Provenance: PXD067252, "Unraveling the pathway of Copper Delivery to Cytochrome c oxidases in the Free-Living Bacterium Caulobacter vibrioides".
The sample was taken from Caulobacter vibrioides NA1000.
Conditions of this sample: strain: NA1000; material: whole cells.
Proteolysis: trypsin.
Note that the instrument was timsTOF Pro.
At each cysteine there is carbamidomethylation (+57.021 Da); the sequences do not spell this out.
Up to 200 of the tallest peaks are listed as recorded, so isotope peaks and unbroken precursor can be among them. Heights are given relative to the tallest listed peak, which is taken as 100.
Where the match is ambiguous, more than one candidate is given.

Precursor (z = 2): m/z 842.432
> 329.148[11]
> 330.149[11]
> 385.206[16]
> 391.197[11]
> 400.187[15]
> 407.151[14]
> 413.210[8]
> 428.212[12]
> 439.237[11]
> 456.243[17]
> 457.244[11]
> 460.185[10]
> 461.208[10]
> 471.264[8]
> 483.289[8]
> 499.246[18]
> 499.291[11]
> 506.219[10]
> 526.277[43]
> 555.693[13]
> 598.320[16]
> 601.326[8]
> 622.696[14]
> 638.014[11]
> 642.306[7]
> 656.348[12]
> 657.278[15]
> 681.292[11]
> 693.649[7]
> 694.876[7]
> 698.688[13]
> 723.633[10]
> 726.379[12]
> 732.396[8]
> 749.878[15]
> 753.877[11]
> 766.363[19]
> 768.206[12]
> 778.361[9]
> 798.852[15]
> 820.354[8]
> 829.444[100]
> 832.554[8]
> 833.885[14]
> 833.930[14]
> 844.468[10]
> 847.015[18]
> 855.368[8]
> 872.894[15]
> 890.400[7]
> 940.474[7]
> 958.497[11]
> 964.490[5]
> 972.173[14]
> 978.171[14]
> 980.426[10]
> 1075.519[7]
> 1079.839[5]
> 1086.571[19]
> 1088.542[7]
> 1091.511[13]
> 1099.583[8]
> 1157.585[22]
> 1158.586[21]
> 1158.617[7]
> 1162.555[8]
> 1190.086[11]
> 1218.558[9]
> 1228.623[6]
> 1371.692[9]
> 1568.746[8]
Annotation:
y3: 391.197
y4: 506.219
y6: 732.396
y7: 829.444
y8: 958.497
y10: 1157.585
y11: 1228.623
b4: 385.206
b5: 456.243
b7: 598.320
b8: 726.379
y8-H2O: 940.474
p-NH3²⁺: 833.930
int(AQE): 329.148
int(AAQE): 400.187
b5 iso1: 457.244
y10 iso1: 1158.586
Proposed peptide: VVDAAAAQEPLIDSER (confidence 99%)
Modified residues: none
Molecular formula: C71H118N20O27
Matched intensity: 33%
From protein: Acylamino-acid-releasing enzyme (CCNA_02793, A0A0H3CD46)
Protein positions: 638-653
Taxon: Caulobacter vibrioides
Order not shown by the fragments: V1-A4, S14-R16